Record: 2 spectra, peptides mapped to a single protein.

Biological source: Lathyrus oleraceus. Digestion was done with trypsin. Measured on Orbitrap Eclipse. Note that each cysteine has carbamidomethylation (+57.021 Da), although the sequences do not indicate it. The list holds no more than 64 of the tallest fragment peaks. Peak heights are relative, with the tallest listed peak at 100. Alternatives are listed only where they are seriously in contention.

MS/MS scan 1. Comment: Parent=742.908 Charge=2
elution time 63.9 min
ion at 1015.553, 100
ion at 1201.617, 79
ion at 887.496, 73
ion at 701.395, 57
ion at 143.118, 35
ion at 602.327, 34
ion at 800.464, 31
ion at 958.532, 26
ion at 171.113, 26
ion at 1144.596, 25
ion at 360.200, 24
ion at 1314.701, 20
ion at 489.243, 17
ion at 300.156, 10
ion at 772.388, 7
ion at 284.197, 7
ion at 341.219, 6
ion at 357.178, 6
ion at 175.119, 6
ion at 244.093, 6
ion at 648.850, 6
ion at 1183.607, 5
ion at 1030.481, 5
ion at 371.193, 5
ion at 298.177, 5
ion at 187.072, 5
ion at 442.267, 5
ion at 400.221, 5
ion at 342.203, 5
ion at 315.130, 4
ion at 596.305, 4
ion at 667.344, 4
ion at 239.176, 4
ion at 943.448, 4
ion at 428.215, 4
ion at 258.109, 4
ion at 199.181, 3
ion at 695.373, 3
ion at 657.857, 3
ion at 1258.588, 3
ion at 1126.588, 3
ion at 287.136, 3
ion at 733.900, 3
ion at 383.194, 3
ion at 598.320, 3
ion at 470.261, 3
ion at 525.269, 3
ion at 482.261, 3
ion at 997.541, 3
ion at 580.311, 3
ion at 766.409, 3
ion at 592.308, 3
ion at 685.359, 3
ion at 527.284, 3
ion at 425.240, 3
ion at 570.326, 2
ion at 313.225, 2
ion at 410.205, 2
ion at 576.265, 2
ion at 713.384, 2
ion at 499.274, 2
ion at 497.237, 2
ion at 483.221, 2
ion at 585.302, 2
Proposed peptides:
  AVLGEGASVVLEGQR (confidence 0.99)
Annotation:
| m/z | ion |
|---|---|
| 143.12 | a2 |
| 171.11 | b2 |
| 175.12 | y1 |
| 187.07 | internal-GE |
| 244.09 | internal-GEG |
| 258.11 | internal-EGA |
| 284.20 | b3 |
| 300.16 | internal-LGE |
| 313.23 | a4 |
| 315.13 | internal-EGQ |
| 341.22 | b4 |
| 342.20 | internal-VLE |
| 357.18 | internal-LGEG |
| 360.20 | y3 |
| 428.22 | internal-LEGQ |
| 442.27 | a5 |
| 470.26 | b5 |
| 489.24 | y4 |
| 499.27 | y10-H2O++ |
| 527.28 | b6 |
| 570.33 | a7 |
| 580.31 | b7-H2O |
| 585.30 | y5-NH3 |
| 592.31 | y12-H2O++ |
| 598.32 | b7 |
| 602.33 | y5 |
| 648.85 | y13-H2O++ |
| 657.86 | y13++ |
| 667.34 | b8-H2O |
| 685.36 | b8 |
| 701.40 | y6 |
| 733.90 | precursor-H2O++ |
| 766.41 | b9-H2O |
| 800.46 | y7 |
| 887.50 | y8 |
| 958.53 | y9 |
| 997.54 | y10-H2O |
| 1015.55 | y10 |
| 1126.59 | y11-H2O |
| 1144.60 | y11 |
| 1183.61 | y12-H2O |
| 1201.62 | y12 |
| 1314.70 | y13 |

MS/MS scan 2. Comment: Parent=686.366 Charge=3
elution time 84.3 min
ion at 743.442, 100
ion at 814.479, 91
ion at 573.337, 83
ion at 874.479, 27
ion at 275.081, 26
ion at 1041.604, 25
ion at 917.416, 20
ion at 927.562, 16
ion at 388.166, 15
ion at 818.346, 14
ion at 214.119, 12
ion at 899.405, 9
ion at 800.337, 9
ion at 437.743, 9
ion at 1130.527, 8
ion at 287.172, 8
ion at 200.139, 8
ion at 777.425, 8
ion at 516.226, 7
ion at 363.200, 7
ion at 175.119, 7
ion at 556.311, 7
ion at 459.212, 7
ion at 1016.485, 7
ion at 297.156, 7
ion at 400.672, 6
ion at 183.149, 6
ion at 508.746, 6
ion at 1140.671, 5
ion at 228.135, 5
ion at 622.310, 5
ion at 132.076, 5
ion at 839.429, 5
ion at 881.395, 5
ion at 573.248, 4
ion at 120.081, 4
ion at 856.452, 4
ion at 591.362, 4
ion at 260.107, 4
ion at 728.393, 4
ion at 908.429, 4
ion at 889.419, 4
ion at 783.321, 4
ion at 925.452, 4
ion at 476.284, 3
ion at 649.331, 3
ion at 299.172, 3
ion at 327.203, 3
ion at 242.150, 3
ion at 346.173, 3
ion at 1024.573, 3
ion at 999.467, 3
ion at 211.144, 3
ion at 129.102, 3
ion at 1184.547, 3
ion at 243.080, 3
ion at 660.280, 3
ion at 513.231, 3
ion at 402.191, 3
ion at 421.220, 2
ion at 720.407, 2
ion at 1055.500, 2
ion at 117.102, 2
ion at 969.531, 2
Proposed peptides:
  NCIQGSTGVVNLAGLPISTR (confidence 0.99)
Annotation:
| m/z | ion |
|---|---|
| 175.12 | y1 |
| 183.15 | internal-LP-CO |
| 200.14 | internal-NL-CO |
| 211.14 | internal-LP |
| 214.12 | internal-VN |
| 228.14 | internal-NL |
| 242.15 | internal-IQ |
| 275.08 | b2 |
| 287.17 | y5++ |
| 299.17 | internal-IQG |
| 327.20 | internal-VNL |
| 346.17 | y3-NH3 |
| 363.20 | y3 |
| 388.17 | b3 |
| 476.28 | y4 |
| 516.23 | b4 |
| 556.31 | y5-NH3 |
| 573.25 | b5 |
| 573.34 | y5 |
| 660.28 | b6 |
| 743.44 | y7 |
| 800.34 | b8-H2O |
| 814.48 | y8 |
| 818.35 | b8 |
| 889.42 | a9 |
| 899.41 | b9-H2O |
| 917.42 | b9 |
| 927.56 | y9 |
| 1016.49 | b10 |
| 1024.57 | y10-NH3 |
| 1041.60 | y10 |
| 1130.53 | b11 |
| 1140.67 | y11 |

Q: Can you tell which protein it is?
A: Epimerase protein SDR39U1 chloroplastic (KIW84_074170, A0A9D4ZWI0, Pisum sativum).

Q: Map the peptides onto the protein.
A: NCIQGSTGVVNLAGLPISTR (106-125), AVLGEGASVVLEGQR (308-322).

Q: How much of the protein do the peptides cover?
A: Together they cover 35 out of 349 residues (10%).